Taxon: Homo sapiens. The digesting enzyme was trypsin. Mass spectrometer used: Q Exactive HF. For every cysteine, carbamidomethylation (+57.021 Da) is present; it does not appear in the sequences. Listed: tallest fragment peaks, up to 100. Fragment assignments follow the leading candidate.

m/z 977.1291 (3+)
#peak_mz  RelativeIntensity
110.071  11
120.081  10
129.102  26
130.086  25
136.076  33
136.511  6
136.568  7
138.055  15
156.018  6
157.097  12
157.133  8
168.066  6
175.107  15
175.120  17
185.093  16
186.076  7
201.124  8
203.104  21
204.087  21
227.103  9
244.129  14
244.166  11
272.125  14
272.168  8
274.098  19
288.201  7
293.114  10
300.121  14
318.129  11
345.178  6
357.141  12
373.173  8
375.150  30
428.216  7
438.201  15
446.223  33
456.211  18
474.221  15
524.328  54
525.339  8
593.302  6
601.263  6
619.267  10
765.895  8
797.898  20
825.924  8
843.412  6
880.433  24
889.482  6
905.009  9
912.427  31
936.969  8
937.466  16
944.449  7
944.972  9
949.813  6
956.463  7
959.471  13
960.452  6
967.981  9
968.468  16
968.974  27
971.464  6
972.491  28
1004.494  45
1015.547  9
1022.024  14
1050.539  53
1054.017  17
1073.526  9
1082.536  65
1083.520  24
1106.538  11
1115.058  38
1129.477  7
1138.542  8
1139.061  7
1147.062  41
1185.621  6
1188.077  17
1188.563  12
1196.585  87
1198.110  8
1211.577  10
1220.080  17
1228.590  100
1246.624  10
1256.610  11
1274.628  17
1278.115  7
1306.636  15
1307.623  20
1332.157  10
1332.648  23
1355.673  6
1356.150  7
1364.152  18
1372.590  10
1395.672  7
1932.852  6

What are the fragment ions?
175.120 → y1+ +R
288.201 → y2+ +L
524.328 → y4+ +HV
797.898 → y13++
912.427 → y16++ +GGD
968.974 → y17++ +I
1004.494 → y18++ +A
1054.017 → y19++ +V
1082.536 → y20++ +G
1147.062 → y21++ +E
1228.590 → y22++ +Y
1278.115 → y23++ +V
1306.636 → y24++ +G
1364.152 → y25++ +D
203.104 → b2+ +TT
318.129 → b3+ +D
375.150 → b4+ +G
474.221 → b5+ +V
1106.538 → b11+
765.895 → y13-CH4SO++
880.433 → y16-CH4SO++
936.969 → y17-CH4SO++
960.452 → y17-NH3++
972.491 → y18-CH4SO++
1022.024 → y19-CH4SO++
1050.539 → y20-CH4SO++
1073.526 → y20-H2O++
1115.058 → y21-CH4SO++
1138.542 → y21-NH3++
1196.585 → y22-CH4SO++
1220.080 → y22-NH3++
1274.628 → y24-CH4SO++
1332.157 → y25-CH4SO++
185.093 → b2-H2O+
300.121 → b3-H2O+
357.141 → b4-H2O+
456.211 → b5-H2O+
619.267 → b6-H2O+
175.107 → a2+
446.223 → a5+
971.464 → prec-NH3+++
129.102 → internal GV-CO
157.097 → internal GV
272.125 → internal DGV
293.114 → internal YE
373.173 → internal TDGV
110.071 → immonium H
120.081 → immonium F
136.076 → immonium Y
937.466 → y17-CH4SO++ M+1
1332.648 → y25-CH4SO++ M+1

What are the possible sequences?
TTDGVYEGVAIGGDRYPGSTFM[Oxidation]DHVLR
Confidence: very strong